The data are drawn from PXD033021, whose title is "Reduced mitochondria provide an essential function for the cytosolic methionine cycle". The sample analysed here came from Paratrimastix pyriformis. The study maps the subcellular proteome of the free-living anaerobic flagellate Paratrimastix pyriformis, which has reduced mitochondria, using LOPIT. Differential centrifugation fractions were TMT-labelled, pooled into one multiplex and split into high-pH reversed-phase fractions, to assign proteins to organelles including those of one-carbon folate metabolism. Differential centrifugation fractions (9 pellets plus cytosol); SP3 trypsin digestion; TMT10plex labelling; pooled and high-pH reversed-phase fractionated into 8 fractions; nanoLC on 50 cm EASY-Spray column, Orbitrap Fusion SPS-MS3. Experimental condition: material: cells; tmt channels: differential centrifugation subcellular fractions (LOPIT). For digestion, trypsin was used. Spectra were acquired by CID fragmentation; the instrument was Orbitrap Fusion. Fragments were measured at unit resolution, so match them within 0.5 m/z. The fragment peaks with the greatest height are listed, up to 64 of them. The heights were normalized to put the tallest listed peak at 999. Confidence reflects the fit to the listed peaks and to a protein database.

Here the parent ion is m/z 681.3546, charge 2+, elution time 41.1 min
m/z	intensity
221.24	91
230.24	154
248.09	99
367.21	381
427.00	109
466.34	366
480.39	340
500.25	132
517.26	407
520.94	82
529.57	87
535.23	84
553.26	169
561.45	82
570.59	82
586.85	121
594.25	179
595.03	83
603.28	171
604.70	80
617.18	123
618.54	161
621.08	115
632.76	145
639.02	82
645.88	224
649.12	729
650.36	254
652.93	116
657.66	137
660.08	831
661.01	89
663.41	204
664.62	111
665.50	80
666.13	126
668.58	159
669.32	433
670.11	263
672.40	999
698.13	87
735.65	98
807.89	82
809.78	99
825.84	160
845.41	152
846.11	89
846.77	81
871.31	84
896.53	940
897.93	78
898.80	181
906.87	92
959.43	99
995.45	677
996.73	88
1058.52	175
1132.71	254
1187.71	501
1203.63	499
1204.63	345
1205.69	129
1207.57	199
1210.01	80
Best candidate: (tmt)-HVSYENVER
Est. probability: 99%
Other candidates: -
Backbone bonds with an ion: 7 of 8
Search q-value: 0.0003
Source protein: Ras-related protein Rab-11B (PAPYR_5831, A0ABQ8UGR0)
Location: 97-105
Measured neutral mass: 1360.695 Da
Labelled peaks: {"y4": 517.26, "y7": 896.53, "y8": 995.45, "b1": 367.21, "b2": 466.34, "b3": 553.26, "b5": 845.41, "b6": 959.43, "b6²⁺": 480.39, "b7": 1058.52, "b8": 1187.71, "y4-NH3": 500.25, "b3-H2O": 535.23, "parent-H2O²⁺": 672.40}